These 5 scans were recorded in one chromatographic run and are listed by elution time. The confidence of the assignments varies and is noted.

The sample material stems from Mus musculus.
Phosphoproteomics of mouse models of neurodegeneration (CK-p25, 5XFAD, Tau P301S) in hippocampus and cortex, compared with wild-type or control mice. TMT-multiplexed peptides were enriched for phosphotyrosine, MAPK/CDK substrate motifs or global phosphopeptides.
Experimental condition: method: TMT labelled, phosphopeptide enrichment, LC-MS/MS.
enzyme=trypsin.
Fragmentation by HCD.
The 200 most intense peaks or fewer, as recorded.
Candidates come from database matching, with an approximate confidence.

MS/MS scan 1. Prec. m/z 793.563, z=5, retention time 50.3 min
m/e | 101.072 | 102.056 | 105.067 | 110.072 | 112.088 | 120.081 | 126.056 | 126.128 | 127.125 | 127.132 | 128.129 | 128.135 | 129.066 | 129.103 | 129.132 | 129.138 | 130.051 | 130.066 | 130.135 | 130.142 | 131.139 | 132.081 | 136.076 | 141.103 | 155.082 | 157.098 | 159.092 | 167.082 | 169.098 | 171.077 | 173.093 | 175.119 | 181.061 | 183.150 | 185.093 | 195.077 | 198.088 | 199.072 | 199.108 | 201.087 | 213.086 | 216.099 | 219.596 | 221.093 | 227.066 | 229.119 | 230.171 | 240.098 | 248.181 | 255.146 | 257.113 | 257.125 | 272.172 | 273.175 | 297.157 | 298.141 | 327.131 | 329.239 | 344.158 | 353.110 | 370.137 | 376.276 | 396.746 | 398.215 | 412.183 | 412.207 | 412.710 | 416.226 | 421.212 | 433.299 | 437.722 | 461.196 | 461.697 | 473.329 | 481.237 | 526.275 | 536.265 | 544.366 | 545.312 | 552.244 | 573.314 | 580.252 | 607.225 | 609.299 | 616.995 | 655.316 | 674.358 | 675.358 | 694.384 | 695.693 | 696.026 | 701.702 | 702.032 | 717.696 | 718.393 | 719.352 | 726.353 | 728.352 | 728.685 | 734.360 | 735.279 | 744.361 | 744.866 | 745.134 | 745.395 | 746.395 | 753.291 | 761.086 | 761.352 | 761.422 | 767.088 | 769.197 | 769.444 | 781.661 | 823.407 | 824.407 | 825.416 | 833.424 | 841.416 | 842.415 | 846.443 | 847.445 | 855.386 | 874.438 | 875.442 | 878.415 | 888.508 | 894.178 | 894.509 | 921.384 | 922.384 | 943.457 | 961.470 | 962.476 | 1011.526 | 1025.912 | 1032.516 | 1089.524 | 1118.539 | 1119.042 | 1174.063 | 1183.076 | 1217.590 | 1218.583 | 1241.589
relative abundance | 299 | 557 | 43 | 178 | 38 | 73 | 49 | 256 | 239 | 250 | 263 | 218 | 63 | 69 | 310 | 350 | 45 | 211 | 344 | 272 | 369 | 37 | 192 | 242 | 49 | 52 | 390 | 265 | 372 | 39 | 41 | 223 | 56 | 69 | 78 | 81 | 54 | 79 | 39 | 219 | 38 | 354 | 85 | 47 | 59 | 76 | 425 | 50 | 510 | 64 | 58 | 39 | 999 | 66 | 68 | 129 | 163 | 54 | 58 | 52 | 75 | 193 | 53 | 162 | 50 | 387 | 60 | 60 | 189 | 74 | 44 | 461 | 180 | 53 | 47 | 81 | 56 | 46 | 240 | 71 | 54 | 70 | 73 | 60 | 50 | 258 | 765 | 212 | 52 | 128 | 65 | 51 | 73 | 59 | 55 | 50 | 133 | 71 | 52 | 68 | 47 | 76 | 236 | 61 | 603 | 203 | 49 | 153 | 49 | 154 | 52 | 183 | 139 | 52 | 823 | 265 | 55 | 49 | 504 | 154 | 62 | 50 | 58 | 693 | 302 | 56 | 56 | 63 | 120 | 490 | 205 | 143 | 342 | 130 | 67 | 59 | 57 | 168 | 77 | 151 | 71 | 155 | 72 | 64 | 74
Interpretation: (+229.16)-VSEEAESQQWDTSK(+229.16)GDQVS(+79.97)QN(+0.98)GLPAEQGS(+79.97)PR
Reliability: 50%
Also possible: (+229.16)-VSEEAESQQWDTSK(+229.16)GDQVS(+79.97)QNGLPAEQGS(+79.97)PR isolated at M+1 [20%]; (+229.16)-VSEEAESQQWDTSK(+229.16)GDQ(+0.98)VS(+79.97)QNGLPAEQGS(+79.97)PR [5%]
A deamidated peptide is hard to tell from a heavier isotope of the unmodified one.
Fragment matches for the leading candidate: 175.12 = y1 +R; 272.17 = y2 +P; 753.29 = y6; 921.38 = y8 +PA; 461.20 = y8^2; 329.24 = b1 +(+229.16)-V; 545.31 = b3 +SE; 674.36 = b4 +E; 745.40 = b5 +A; 874.44 = b6 +E; 961.47 = b7 +S; 1089.52 = b8 +Q; 1217.59 = b9 +Q; 1032.52 = b14^2; 1118.54 = b16^2 +GD; 255.15 = y2-17; 398.22 = y4-98; 526.28 = y5-98; 607.23 = y5-17; 655.32 = y6-98; 735.28 = y6-18; 726.35 = y7-98; 823.41 = y8-98; 412.21 = y8-98^2; 943.46 = b7-18; 1174.06 = b17-17^2; 846.44 = a6; 141.10 = int PA-28; 169.10 = int PA; 173.09 = int EA-28; 198.09 = int SQ-18; 201.09 = int EA; 216.10 = int SQ; 257.13 = int QQ; 298.14 = int PAE; 344.16 = int SQQ; 101.07 = imm(Q); 102.06 = imm(E); 112.09 = imm(R-17); 159.09 = imm(W); 230.17 = whole tag; 126.13 = tag reporter; 127.13 = tag reporter; 127.13 = tag reporter; 128.13 = tag reporter; 128.14 = tag reporter; 129.13 = tag reporter; 129.14 = tag reporter; 130.14 = tag reporter; 130.14 = tag reporter; 131.14 = tag reporter; 273.18 = y2 iso1; 412.71 = y8-98^2 iso1; 461.70 = y8^2 iso1; 675.36 = b4 iso1; 746.40 = b5 iso1; 824.41 = y8-98 iso1; 825.42 = y8-98 iso2; 847.45 = a6 iso1; 875.44 = b6 iso1; 922.38 = y8 iso1; 962.48 = b7 iso1; 1119.04 = b16^2 iso1; 1218.58 = b9 iso1

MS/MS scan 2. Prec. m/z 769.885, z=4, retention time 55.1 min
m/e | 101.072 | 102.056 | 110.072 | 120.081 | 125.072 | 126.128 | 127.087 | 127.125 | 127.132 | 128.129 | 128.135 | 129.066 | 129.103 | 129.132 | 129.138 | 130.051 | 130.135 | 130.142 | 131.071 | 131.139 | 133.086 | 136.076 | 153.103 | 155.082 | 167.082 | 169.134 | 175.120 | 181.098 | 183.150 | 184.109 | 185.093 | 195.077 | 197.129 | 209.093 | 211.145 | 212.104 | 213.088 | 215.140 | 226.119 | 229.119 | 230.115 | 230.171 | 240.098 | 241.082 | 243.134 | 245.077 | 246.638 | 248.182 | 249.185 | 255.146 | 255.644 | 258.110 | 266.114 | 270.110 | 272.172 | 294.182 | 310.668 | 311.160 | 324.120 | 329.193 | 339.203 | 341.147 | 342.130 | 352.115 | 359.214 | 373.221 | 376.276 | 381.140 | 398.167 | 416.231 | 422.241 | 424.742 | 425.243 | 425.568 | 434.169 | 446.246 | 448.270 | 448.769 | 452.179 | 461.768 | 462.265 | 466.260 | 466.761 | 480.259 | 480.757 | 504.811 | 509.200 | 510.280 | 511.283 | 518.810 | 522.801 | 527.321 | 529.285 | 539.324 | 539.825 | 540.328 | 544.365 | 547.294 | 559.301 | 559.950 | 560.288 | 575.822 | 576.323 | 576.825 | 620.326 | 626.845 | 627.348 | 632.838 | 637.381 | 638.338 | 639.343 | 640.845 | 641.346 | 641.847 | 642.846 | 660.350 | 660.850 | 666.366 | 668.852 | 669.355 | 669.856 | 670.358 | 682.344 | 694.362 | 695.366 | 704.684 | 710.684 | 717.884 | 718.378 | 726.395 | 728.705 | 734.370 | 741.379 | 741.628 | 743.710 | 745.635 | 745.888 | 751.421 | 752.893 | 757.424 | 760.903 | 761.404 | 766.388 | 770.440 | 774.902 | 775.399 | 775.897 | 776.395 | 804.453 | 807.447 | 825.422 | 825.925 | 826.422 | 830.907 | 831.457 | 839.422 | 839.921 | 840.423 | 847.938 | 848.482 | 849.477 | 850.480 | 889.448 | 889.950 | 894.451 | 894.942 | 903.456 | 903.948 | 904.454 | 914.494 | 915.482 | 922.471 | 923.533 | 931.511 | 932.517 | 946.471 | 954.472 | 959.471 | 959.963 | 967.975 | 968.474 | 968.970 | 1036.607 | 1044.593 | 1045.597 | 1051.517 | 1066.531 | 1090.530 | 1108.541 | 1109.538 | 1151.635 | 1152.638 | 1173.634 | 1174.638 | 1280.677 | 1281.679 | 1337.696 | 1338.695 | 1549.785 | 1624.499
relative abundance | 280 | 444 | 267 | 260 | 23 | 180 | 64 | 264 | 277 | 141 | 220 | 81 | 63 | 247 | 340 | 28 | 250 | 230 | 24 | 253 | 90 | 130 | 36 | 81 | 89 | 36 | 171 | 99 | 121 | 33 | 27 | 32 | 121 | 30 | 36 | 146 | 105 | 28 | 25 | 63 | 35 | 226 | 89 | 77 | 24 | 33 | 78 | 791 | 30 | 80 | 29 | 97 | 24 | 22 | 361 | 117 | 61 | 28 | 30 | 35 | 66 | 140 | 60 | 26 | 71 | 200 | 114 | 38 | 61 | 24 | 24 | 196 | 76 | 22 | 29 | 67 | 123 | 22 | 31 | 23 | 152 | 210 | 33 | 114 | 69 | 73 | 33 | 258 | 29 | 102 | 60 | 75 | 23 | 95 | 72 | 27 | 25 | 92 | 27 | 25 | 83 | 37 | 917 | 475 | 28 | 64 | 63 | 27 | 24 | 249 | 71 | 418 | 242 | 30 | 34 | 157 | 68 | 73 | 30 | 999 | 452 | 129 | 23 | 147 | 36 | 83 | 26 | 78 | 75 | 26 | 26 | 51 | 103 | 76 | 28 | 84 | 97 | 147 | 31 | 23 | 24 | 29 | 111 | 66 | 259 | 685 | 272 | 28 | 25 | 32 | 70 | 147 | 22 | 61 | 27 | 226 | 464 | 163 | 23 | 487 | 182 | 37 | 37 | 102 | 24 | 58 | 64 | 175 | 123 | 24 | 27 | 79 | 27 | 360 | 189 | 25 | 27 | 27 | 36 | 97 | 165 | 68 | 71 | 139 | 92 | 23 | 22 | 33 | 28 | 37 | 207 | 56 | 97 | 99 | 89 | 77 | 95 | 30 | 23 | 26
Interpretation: unknown

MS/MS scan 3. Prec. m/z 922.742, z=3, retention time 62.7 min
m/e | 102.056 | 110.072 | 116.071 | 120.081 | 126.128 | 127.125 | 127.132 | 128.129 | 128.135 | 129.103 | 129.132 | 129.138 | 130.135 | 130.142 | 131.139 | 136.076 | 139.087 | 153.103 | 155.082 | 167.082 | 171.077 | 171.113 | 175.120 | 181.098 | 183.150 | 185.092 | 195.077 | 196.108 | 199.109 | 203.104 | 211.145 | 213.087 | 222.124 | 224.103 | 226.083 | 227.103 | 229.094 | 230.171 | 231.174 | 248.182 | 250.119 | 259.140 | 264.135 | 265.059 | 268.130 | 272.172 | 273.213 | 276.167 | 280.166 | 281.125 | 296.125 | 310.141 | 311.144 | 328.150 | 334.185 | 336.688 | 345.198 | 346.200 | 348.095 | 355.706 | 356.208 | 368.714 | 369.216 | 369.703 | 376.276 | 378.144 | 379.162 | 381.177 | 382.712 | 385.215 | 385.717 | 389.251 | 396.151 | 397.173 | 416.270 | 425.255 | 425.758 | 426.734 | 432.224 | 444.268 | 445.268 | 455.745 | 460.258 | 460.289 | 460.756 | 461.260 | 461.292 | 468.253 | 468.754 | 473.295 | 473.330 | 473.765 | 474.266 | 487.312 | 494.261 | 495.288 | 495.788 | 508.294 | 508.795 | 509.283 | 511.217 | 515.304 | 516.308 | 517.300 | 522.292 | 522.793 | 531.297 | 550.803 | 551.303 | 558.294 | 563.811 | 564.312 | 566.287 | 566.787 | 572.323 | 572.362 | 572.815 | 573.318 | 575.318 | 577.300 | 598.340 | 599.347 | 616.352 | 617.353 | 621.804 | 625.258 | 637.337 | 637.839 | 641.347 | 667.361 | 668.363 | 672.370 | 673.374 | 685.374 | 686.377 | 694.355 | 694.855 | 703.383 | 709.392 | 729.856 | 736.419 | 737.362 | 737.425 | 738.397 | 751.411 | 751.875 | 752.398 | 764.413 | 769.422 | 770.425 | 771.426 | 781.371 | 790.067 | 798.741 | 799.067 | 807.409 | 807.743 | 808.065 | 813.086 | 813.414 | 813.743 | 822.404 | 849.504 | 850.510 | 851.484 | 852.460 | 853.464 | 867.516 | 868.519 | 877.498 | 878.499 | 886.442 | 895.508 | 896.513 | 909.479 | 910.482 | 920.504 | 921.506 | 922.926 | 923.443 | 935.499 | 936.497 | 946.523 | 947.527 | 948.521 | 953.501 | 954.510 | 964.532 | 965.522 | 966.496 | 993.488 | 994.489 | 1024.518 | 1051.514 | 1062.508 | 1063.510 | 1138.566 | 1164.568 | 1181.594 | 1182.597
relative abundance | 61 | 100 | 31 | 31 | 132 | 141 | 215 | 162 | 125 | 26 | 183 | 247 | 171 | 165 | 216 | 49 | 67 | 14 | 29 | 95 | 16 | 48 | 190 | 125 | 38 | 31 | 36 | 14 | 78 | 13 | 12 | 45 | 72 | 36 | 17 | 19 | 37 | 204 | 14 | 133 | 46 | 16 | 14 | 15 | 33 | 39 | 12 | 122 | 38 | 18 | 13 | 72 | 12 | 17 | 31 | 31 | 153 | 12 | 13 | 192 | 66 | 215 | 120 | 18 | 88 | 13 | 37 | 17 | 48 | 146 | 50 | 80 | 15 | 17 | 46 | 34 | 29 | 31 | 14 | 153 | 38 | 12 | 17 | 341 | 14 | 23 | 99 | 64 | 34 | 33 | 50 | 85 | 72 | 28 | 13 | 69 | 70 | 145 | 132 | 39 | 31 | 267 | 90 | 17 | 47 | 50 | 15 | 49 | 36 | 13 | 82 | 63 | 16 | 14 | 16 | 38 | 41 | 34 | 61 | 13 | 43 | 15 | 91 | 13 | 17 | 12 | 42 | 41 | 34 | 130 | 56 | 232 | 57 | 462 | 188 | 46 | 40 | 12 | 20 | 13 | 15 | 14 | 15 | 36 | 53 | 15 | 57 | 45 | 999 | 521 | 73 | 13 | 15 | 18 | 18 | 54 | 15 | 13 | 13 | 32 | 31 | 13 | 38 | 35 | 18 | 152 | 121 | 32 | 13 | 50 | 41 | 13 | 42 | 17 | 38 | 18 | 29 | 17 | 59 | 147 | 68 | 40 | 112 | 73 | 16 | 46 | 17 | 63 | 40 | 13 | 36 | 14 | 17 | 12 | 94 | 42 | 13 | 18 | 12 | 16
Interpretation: (+229.16)-DVATS(+79.97)PIS(+79.97)PTENNTT(+79.97)PPDALTR
Reliability: 90%
Also possible: (+229.16)-DVATS(+79.97)PISPT(+79.97)ENNTT(+79.97)PPDALTR [5%]
The doubt is over which residue is modified.
Fragment matches for the leading candidate: 175.12 = y1 +R; 276.17 = y2 +T; 389.25 = y3 +L; 460.29 = y4 +A; 575.32 = y5 +D; 672.37 = y6 +P; 336.69 = y6^2; 769.42 = y7 +P; 385.22 = y7^2; 345.20 = b1 +(+229.16)-D; 444.27 = b2 +V; 515.30 = b3 +A; 616.35 = b4 +T; 993.49 = b7 +S(+79.97)PI; 259.14 = y2-17; 558.29 = y5-17; 751.41 = y7-18; 752.40 = y7-17; 852.46 = y8-98; 426.73 = y8-98^2; 953.50 = y9-98; 1181.59 = y11-98; 598.34 = b4-18; 685.37 = b5-98; 895.51 = b7-98; 1062.51 = b8-98; 416.27 = a2; 487.31 = a3; 171.11 = int VA; 181.10 = int PT-18; 183.15 = int PI-28; 185.09 = int PD-28; 199.11 = int PT; 211.15 = int PI; 213.09 = int PD; 229.09 = int NN; 265.06 = int S(+79.97)P; 310.14 = int PPD; 328.15 = int PTE; 378.14 = int S(+79.97)PI; 381.18 = int PPDA; 494.26 = int PPDAL; 102.06 = imm(E); 230.17 = whole tag; 126.13 = tag reporter; 127.13 = tag reporter; 127.13 = tag reporter; 128.13 = tag reporter; 128.14 = tag reporter; 129.13 = tag reporter; 129.14 = tag reporter; 130.14 = tag reporter; 130.14 = tag reporter; 131.14 = tag reporter; 231.17 = whole tag iso1; 311.14 = int PPD iso1; 346.20 = b1 iso1; 385.72 = y7^2 iso1; 445.27 = b2 iso1; 461.29 = y4 iso1; 516.31 = b3 iso1; 599.35 = b4-18 iso1; 617.35 = b4 iso1; 673.37 = y6 iso1; 686.38 = b5-98 iso1; 770.43 = y7 iso1; 771.43 = y7 iso2; 853.46 = y8-98 iso1; 896.51 = b7-98 iso1; 954.51 = y9-98 iso1; 994.49 = b7 iso1; 1063.51 = b8-98 iso1; 1182.60 = y11-98 iso1

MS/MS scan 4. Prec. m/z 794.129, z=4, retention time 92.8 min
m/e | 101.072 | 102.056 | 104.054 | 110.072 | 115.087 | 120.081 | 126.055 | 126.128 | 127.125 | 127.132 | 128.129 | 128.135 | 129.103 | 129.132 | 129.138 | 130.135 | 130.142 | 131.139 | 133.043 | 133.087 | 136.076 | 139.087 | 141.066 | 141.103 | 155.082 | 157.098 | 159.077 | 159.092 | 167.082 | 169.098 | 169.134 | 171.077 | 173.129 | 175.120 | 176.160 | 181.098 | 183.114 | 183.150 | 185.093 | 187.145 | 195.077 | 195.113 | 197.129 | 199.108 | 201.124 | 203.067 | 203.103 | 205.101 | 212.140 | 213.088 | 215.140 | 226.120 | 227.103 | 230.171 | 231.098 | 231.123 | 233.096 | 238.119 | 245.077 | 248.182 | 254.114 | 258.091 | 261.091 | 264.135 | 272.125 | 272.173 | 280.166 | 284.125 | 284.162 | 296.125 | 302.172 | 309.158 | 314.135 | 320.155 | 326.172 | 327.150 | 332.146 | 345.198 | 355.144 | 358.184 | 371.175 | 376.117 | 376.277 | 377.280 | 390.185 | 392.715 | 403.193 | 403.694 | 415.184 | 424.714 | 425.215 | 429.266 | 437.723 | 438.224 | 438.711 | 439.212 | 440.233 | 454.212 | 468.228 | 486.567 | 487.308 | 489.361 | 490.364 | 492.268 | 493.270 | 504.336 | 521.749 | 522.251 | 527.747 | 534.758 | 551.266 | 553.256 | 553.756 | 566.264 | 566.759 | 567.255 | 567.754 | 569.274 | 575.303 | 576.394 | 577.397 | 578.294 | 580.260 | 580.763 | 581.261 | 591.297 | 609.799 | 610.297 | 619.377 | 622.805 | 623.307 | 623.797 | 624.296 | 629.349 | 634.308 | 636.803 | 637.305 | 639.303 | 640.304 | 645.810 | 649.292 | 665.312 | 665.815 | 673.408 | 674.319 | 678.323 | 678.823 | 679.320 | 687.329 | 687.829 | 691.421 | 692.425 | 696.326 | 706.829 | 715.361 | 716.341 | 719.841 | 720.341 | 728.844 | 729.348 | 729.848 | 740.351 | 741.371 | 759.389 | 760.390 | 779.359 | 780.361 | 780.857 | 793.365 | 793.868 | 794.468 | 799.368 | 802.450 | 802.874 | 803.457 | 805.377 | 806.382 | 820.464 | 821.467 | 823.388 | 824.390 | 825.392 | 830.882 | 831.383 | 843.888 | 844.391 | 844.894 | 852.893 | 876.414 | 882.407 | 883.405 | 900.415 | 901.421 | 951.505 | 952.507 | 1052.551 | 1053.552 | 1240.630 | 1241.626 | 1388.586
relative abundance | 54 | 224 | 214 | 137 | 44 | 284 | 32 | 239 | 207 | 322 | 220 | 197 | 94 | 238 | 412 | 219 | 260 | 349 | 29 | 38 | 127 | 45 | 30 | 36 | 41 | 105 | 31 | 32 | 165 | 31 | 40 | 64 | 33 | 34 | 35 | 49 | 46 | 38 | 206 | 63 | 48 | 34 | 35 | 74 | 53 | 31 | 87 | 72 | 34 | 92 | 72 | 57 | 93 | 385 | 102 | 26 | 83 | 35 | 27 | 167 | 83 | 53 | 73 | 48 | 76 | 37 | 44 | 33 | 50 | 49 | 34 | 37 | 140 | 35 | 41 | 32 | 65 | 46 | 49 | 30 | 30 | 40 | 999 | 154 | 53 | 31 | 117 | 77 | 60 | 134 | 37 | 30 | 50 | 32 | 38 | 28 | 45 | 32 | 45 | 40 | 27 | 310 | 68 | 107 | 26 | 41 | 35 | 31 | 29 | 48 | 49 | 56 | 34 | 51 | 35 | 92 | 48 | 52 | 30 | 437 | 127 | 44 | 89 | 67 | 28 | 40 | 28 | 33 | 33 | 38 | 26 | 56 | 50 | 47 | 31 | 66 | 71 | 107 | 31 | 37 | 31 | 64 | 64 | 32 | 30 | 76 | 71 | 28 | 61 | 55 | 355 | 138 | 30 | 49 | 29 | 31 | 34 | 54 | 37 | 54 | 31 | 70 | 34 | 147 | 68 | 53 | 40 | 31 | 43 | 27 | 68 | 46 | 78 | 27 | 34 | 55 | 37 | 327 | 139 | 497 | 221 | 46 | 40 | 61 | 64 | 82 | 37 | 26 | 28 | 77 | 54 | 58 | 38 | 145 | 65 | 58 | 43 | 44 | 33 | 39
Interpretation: (+229.16)-DFM(+15.99)TTPPC(+57.02)ITTETISTT(+79.97)MEN(+0.98)SLK(+229.16)
Reliability: 90%
Fragment matches: 376.28 = y1 +K(+229.16); 489.36 = y2 +L; 576.39 = y3 +S; 691.42 = y4 +N(+0.98); 820.46 = y5 +E; 951.51 = y6 +M; 566.76 = y7^2 +T(+79.97); 345.20 = b1 +(+229.16)-D; 492.27 = b2 +F; 639.30 = b3 +M(+15.99); 740.35 = b4 +T; 673.41 = y4-18; 802.45 = y5-18; 575.30 = b3-64; 823.39 = b5-18; 284.16 = int TIS-18; 302.17 = int TIS; 314.14 = int TTE-18; 332.15 = int TTE; 355.14 = int PPC(+57.02); 371.18 = int PC(+57.02)I; 376.12 = int MEN(+0.98); 468.23 = int PPC(+57.02)I; 569.27 = int PPC(+57.02)IT; 102.06 = imm(E); 104.05 = imm(M); 120.08 = imm(F); 133.04 = imm(C(cam)); 230.17 = whole tag; 126.13 = tag reporter; 127.13 = tag reporter; 127.13 = tag reporter; 128.13 = tag reporter; 128.14 = tag reporter; 129.13 = tag reporter; 129.14 = tag reporter; 130.14 = tag reporter; 130.14 = tag reporter; 131.14 = tag reporter; 377.28 = y1 iso1; 490.36 = y2 iso1; 493.27 = b2 iso1; 577.40 = y3 iso1; 640.30 = b3 iso1; 692.43 = y4 iso1; 803.46 = y5-18 iso1; 821.47 = y5 iso1; 824.39 = b5-18 iso1; 825.39 = b5-18 iso2; 952.51 = y6 iso1

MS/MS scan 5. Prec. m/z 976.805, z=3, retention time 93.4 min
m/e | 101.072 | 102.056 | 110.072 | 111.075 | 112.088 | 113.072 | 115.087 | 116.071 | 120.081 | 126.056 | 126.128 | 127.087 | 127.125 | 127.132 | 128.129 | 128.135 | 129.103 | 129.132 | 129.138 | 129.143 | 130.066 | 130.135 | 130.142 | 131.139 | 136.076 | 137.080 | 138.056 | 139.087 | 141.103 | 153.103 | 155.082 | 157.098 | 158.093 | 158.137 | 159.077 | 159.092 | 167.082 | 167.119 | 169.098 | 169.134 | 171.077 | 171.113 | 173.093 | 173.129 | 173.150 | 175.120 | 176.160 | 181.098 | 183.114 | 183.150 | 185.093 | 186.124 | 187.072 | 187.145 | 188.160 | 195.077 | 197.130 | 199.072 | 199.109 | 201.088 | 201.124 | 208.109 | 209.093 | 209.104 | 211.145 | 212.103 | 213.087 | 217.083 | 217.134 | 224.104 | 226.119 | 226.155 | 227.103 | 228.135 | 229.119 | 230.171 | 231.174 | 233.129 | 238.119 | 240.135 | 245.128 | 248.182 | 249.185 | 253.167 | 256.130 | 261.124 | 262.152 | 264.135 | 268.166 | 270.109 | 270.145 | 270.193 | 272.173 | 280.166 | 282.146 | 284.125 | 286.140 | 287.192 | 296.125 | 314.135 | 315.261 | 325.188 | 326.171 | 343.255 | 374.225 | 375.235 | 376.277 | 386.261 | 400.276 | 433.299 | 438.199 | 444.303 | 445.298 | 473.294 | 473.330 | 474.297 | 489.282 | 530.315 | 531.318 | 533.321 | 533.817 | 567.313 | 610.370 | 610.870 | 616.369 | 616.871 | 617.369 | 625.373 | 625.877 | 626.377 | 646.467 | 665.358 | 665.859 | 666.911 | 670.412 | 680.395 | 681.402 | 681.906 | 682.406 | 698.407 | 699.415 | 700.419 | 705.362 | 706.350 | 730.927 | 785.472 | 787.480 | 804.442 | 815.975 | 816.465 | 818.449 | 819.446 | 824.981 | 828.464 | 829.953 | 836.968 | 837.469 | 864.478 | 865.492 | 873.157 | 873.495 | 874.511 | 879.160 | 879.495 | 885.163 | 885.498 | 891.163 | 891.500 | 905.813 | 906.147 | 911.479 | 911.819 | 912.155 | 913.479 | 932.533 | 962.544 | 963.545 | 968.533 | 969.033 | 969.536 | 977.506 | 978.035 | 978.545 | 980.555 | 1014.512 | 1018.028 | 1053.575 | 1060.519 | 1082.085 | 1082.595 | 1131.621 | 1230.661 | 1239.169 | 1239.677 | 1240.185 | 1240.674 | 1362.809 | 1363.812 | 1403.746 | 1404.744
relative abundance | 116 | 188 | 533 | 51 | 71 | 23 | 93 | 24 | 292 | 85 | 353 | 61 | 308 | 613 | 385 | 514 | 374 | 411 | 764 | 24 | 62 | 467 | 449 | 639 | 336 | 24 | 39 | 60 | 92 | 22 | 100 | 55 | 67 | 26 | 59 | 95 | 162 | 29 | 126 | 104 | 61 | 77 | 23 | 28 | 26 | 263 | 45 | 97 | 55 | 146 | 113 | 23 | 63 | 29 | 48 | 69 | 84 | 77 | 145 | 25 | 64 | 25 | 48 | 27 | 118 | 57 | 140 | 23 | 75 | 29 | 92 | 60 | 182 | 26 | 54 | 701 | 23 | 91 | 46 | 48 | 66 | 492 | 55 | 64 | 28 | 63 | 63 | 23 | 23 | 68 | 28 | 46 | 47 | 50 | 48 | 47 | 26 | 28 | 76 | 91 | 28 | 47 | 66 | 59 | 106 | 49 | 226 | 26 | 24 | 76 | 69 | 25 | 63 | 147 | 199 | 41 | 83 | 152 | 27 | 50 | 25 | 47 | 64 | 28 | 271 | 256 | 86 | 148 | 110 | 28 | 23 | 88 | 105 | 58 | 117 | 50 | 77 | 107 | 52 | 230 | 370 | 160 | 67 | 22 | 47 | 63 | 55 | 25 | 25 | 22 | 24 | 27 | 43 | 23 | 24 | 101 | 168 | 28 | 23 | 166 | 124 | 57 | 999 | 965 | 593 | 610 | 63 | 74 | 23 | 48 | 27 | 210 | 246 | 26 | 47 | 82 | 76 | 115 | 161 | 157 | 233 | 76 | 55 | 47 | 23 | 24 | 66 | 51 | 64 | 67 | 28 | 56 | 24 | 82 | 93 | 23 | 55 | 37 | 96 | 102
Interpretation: (+229.16)-GSVGPAPS(+79.97)LS(+79.97)ELDLRPPS(+79.97)PINLSR
Reliability: 85%
Fragment matches: 175.12 = y1 +R; 262.15 = y2 +S; 375.24 = y3 +L; 489.28 = y4 +N; 699.42 = y6 +PI; 1060.52 = y9 +PPS(+79.97); 665.36 = y11^2 +LR; 287.19 = b1 +(+229.16)-G; 374.23 = b2 +S; 473.29 = b3 +V; 530.32 = b4 +G; 698.41 = b6 +PA; 158.09 = y1-17; 245.13 = y2-17; 681.40 = y6-18; 865.49 = y8-98; 962.54 = y9-98; 616.37 = y11-98^2; 680.40 = b6-18; 864.48 = b8-98; 445.30 = a3; 670.41 = a6; 102.06 = imm(E); 112.09 = imm(R-17); 230.17 = whole tag; 126.13 = tag reporter; 127.13 = tag reporter; 127.13 = tag reporter; 128.13 = tag reporter; 128.14 = tag reporter; 129.13 = tag reporter; 129.14 = tag reporter; 129.14 = tag reporter; 130.14 = tag reporter; 130.14 = tag reporter; 131.14 = tag reporter; 231.17 = whole tag iso1; 474.30 = b3 iso1; 531.32 = b4 iso1; 616.87 = y11-98^2 iso1; 617.37 = y11-98^2 iso2; 665.86 = y11^2 iso1; 682.41 = y6-18 iso1; 700.42 = y6 iso1; 963.55 = y9-98 iso1